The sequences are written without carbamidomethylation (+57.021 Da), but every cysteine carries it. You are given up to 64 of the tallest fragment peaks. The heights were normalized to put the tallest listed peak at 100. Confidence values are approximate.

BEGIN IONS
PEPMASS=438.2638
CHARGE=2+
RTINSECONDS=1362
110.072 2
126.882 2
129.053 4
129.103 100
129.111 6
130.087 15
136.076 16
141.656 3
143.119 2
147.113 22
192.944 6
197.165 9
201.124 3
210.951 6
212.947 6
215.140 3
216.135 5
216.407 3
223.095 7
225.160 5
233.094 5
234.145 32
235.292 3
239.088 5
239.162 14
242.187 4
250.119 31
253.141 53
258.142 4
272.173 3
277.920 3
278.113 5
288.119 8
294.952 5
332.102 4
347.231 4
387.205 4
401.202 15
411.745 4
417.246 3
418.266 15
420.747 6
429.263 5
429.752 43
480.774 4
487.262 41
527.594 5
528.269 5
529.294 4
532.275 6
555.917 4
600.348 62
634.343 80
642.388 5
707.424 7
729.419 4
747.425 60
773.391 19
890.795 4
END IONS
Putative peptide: KLTN[Deamidated]ALSK
Probability correct: 99%
PTMs: deamidation on N4
Formula: C38H70N10O13
Error: +0.8 ppm
Explained intensity: 53%
Bonds covered: 6 of 7
From protein: Dystrobrevin alpha (DTNA, Q9Y4J8)
Protein positions: 298-305
Order not fixed by the main ion series: T3-N4
Labelled peaks: 129.103 = y1-H2O+; 634.343 = y6+; 747.425 = y7+; 429.752 = parent-NH3++; 234.145 = y2+; 147.113 = y1+; 418.266 = y4+; 130.087 = y1-NH3+; 401.202 = int. LTN[Deamidated]A; 288.119 = int. TN[Deamidated]A; 642.388 = b6+; 225.160 = b2-NH3+; 429.263 = parent-H2O++; 216.135 = y2-H2O+; 729.419 = b7+; 529.294 = b5+; 242.187 = b2+; 347.231 = y3+; 258.142 = y5-H2O++; 201.124 = y4-NH3++

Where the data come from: organism=Homo sapiens. Digestion: trypsin. For these spectra the fragmentation method was HCD.